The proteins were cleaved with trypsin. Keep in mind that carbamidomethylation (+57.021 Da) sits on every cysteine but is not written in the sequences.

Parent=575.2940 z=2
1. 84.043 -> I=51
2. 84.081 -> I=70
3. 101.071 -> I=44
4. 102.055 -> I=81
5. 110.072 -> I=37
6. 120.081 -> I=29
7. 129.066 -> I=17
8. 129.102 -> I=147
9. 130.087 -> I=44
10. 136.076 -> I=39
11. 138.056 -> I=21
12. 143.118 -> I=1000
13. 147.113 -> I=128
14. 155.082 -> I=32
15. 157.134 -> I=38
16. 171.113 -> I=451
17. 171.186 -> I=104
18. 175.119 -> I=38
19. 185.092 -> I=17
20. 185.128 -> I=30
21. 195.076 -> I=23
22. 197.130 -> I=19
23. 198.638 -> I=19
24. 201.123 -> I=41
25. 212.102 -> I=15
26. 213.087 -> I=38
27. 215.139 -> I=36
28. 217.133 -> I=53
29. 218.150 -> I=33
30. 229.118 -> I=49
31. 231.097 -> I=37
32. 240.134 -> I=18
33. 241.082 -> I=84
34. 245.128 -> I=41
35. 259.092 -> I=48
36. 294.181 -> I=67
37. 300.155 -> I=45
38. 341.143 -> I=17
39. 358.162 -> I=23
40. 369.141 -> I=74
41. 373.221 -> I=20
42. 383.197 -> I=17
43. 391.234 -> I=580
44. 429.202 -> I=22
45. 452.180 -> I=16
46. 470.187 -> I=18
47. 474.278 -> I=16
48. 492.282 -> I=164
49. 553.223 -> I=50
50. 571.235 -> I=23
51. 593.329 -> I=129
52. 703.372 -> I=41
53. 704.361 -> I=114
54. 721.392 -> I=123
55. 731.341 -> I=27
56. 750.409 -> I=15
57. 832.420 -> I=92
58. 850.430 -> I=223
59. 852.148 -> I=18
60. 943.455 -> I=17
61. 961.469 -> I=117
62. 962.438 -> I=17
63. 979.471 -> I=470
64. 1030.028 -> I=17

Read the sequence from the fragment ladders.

Precursor m/z = 575.2940, charge = 2+, neutral mass = 1148.573 Da.

y ladder from the C-terminus, baseline water + proton = 19.018:
y1 147.113: +128.095 = K
y2 294.181: +147.068 = F
y3 391.234: +97.053 = P
y4 492.282: +101.048 = T
y5 593.329: +101.047 = T
y6 721.392: +128.063 = Q
y7 850.430: +129.038 = E
y8 979.471: +129.041 = E
Taking the last y ion from MH+ leaves 170.11 = maybe A + V, or G + L/I; order not shown

Reading from the N-terminal end, the b series starts at a proton (1.007):
b2 171.113: +170.106 = maybe A + V, or G + L/I; order not shown
b3 300.155: +129.042 = E
b4 429.202: +129.047 = E

Putting the steps together: [170.106]EEQTTPFK. This is not a full sequence.

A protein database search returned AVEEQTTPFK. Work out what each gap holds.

170.106 = AV (calculated 170.106)
The peptide's calculated mass is 1148.571 Da.

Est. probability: 0.99
Matched peaks: y1 147.11, y2 294.18, y3 391.23, y4 492.28, y5 593.33, y6 721.39, y7 850.43, y8 979.47, b2 171.11, b3 300.16, b4 429.20, y1-H2O 129.10, y1-NH3 130.09, y3-H2O 373.22, y6-H2O 703.37, y6-NH3 704.36, y7-H2O 832.42, y8-H2O 961.47, y8-NH3 962.44, a2 143.12, int(VE-CO) 201.12, int(PF-CO) 217.13, int(VE) 229.12, int(EE-CO) 231.10, int(EE-H2O) 241.08, int(PF) 245.13, int(EE) 259.09, int(VEE) 358.16, immonium E-H2O 84.04, immonium K-NH3 84.08, immonium Q 101.07, immonium E 102.06, immonium F 120.08